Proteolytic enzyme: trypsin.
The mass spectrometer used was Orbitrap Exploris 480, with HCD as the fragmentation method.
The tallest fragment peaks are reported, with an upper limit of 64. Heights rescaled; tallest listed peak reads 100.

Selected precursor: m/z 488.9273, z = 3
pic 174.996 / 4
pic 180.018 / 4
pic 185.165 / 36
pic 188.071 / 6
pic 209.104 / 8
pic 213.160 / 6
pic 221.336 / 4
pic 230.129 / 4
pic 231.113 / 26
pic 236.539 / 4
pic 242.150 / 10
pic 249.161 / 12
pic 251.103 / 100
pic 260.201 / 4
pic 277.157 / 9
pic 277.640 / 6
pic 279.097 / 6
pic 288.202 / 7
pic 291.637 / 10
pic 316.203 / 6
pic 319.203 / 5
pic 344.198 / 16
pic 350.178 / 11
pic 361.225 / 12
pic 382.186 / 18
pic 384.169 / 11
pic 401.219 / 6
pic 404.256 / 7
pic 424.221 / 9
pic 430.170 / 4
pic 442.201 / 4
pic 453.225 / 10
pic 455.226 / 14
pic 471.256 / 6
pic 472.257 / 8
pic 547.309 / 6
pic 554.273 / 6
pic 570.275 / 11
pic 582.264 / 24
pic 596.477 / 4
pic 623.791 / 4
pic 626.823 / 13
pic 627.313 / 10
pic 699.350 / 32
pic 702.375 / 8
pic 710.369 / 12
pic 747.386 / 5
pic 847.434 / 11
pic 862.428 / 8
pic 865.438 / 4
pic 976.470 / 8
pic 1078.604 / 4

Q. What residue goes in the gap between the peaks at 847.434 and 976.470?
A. The two peaks differ by 129.036; this matches glutamate (E), residue mass 129.043.

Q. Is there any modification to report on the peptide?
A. No.

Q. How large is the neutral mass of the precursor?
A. From (m/z − 1.00728) × 3 we get 1463.760 Da.

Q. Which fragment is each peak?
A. 547.309 [y5], 710.369 [y6], 847.434 [y7], 424.221 [y7^2], 976.470 [y8], 570.275 [y9^2], 626.823 [y10^2], 213.160 [b2], 209.104 [y4-NH3^2], 185.165 [a2], 430.170 [internal YEH]

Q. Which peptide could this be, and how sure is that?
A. {"LVLYEHYLGTEK": "confident"}

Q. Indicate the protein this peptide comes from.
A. T-lymphocyte activation antigen CD86 (Cd86, P42082), residues 63 to 74 (other genes whose proteins hold it: 1).

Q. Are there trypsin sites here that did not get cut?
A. No site was missed.

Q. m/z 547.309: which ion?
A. m/z 547.309 corresponds to y5, i.e. the last 5 residues (LGTEK), charge 1+.

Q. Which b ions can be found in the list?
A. b2.